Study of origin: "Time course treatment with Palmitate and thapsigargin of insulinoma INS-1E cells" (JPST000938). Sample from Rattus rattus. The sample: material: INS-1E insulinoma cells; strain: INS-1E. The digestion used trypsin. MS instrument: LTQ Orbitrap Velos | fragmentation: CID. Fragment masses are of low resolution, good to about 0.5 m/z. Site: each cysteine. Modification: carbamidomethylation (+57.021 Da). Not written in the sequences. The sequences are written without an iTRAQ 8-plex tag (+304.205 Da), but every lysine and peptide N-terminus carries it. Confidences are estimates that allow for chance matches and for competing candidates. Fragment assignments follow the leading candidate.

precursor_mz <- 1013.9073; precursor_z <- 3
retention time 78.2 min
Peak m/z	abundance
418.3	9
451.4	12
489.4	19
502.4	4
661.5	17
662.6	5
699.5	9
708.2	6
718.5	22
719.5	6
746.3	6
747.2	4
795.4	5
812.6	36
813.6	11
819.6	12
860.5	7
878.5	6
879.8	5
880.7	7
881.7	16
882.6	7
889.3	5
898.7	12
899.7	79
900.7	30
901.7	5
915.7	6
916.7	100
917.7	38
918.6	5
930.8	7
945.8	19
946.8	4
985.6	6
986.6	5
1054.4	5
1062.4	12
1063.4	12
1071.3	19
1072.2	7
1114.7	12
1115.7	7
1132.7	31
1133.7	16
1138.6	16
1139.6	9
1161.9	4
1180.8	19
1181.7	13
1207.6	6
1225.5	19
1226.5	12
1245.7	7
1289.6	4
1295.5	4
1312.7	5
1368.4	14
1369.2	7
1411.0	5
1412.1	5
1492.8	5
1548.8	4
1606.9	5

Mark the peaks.
y6 (916.7), b6 (899.7), y6 M+1 (917.7), b5 (812.6), y8 (1132.7), b6 M+1 (900.7), y4 (718.5), b9 (1180.8), b16-18^2+ (945.8), b2 (489.4), y18^2+ (1071.3), y3 (661.5), y8 M+1 (1133.7), b6-18 (881.7), b9 M+1 (1181.7), y18-18^2+ or b18^2+ (1062.4), y19^2+ (1114.7), y5 (819.6), y1 (451.4), b5 M+1 (813.6), b1 (418.3), b4 (699.5), y9 (1245.7), y15^2+ (930.8), b6-18 M+1 (882.6), y7-18 (985.6), y4 M+1 (719.5), b13 (1606.9), y3 M+1 (662.6), b23^2+ (1295.5), b20^2+ (1161.9), y7^2+ (502.4), y12 (1548.8)

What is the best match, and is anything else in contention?
LAPLLSPPSPDVDSTLESPTGPLK (99%)